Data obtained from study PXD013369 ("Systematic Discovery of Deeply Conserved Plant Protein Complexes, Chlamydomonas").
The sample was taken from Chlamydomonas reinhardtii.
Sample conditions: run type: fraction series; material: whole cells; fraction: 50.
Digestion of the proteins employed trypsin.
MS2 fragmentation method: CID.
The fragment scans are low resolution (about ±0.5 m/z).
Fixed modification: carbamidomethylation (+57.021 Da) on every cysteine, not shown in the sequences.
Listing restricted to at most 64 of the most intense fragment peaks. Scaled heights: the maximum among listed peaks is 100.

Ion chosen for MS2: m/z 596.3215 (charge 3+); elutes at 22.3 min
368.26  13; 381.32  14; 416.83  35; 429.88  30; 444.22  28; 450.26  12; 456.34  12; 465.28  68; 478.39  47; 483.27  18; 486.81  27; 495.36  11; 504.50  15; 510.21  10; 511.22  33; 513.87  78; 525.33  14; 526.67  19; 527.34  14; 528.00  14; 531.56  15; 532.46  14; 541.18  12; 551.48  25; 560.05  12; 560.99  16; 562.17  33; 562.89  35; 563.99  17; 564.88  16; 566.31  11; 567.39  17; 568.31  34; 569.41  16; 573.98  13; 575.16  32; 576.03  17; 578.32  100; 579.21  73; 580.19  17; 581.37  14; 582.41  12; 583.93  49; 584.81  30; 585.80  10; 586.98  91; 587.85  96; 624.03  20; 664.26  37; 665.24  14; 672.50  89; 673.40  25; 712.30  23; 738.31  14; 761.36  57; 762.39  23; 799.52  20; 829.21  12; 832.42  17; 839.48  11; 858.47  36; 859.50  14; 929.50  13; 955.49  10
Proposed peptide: GKEEPPPPPPPPPPPTR, probability 99%
Precursor mass error: +0.7 ppm; Explained intensity: 42%; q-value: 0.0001; Source protein: Uncharacterized protein (CHLRE_01g025400v5, A0A2K3E6E5); Protein positions: 2490-2506; Protein's organism: Chlamydomonas reinhardtii; Measured neutral mass: 1785.943 Da
Fragment assignments: 368.26: b7^2, 416.83: b8^2, 429.88: y8^2, 444.22: b4, 465.28: b9^2, 478.39: y9^2, 513.87: b10^2, 526.67: y10^2, 541.18: b5, 562.17: b11^2, 567.39: y5, 575.16: y11^2, 624.03: y12^2, 664.26: y6, 665.24: y6+i, 672.50: y13^2, 761.36: y7, 762.39: y7+i, 832.42: b8, 858.47: y8, 859.50: y8+i, 929.50: b9, 955.49: y9